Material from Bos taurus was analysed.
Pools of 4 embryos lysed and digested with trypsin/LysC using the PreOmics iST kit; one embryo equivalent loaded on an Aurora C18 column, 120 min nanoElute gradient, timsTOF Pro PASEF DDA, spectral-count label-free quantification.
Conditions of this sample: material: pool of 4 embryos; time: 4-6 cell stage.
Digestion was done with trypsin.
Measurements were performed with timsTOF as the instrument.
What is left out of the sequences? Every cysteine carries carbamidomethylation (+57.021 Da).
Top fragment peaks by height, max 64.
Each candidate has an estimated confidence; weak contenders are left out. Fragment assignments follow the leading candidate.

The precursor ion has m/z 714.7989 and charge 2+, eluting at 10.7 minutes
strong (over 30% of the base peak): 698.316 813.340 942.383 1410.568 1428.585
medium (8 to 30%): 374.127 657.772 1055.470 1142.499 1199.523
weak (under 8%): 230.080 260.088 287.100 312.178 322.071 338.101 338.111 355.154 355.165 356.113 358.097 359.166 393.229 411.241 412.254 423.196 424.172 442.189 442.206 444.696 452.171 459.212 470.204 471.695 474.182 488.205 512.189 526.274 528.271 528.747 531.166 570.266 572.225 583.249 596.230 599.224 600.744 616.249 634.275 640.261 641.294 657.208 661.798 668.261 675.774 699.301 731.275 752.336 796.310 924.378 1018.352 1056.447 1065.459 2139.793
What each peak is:
mz,ion
312.178,y2 +HR
411.241,y3 +V
526.274,y4 +D
641.294,y5 +D
698.316,y6 +G
813.340,y7 +D
942.383,y8 +E
471.695,y8(2+)
1055.470,y9 +L
1142.499,y10 +S
1199.523,y11 +G
657.772,y12(2+) +D
230.080,b2 +ND
287.100,b3 +G
374.127,b4 +S
616.249,b6 +LE
731.275,b7 +D
1018.352,b10 +GDD
393.229,y3-H2O
796.310,y7-NH3
924.378,y8-H2O
356.113,b4-H2O
599.224,b6-NH3
1428.585,precursor
Possible peptides:
1. NDGSLEDGDDVHR: 99%
Mods: none
Elemental formula: C55H85N19O26
Theoretical neutral mass: 1427.5913 Da
Precursor mass error: -5.6 ppm
Matched intensity: 70%
Cleavages seen: 11 of 12
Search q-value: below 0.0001
From protein: Serine incorporator 1 (SERINC1, Q3MHV9)
Protein's organism: Bos taurus
Neutral mass: 1427.583 Da
Residues the ladder does not order: H12-R13